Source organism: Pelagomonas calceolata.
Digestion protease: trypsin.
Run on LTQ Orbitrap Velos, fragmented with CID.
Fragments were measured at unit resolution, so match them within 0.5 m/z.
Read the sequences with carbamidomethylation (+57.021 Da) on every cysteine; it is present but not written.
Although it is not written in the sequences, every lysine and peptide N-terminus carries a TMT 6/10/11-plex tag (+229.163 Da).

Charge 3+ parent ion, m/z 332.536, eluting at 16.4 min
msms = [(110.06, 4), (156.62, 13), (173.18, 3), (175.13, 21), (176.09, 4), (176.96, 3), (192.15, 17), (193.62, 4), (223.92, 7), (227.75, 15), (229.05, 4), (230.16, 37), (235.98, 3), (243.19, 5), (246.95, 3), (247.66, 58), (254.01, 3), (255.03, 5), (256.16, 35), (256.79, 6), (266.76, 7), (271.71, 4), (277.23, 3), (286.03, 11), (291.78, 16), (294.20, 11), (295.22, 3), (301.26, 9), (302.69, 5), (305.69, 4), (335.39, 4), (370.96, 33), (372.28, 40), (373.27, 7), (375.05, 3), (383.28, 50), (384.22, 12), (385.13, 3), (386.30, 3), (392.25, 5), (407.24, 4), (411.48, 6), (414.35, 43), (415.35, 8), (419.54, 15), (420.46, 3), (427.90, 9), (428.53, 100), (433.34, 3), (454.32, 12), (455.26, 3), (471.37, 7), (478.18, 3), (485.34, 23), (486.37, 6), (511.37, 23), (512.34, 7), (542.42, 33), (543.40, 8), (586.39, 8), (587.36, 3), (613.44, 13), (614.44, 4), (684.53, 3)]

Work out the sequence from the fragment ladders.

Precursor (3+) at m/z 332.536: neutral mass 994.586 Da.

y series from the C-terminal end, starting value H2O + H+ (19.018):
y1 175.13: +156.11 = R
y3 383.28: +208.15 = a mass that would fit A + H
y4 454.32: +71.04 = A
y5 511.37: +57.05 = G
Interval from the last y ion to the full peptide (MH+): 484.22 = a mass that would fit R + V, after taking off the terminal +229.16

The b series is read from the N-terminus and starts from a proton (1.007):
b1 301.26: +300.25 = A with the terminal +229.16
b2 414.35: +113.09 = L/I
b3 485.34: +70.99 = A
b4 542.42: +57.08 = G
b5 613.44: +71.02 = A
b6 684.53: +71.09 = A
Spacing between the final b ion and MH+ minus water: 293.05 = a mass that would fit H + R

Across the two ladders, b 684.53 to the complement of y 175.13: 136.94 = H

We match the spectrum to AIAGAAHR, calculated mass 994.588 Da. Note that the steps do not separate L from I.

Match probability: 99%
Labelled peaks: [(110.06, "imm. H"), (156.62, "y2^2"), (175.13, "y1"), (192.15, "y3^2"), (227.75, "y4^2"), (256.16, "y5^2"), (271.71, "b4^2"), (291.78, "y6^2"), (294.20, "y2-18"), (301.26, "b1"), (383.28, "y3"), (384.22, "y3 iso1"), (386.30, "a2"), (414.35, "b2"), (415.35, "b2 iso1"), (454.32, "y4"), (455.26, "y4 iso1"), (485.34, "b3"), (486.37, "b3 iso1"), (511.37, "y5"), (512.34, "y5 iso1"), (542.42, "b4"), (543.40, "b4 iso1"), (613.44, "b5"), (614.44, "b5 iso1"), (684.53, "b6")]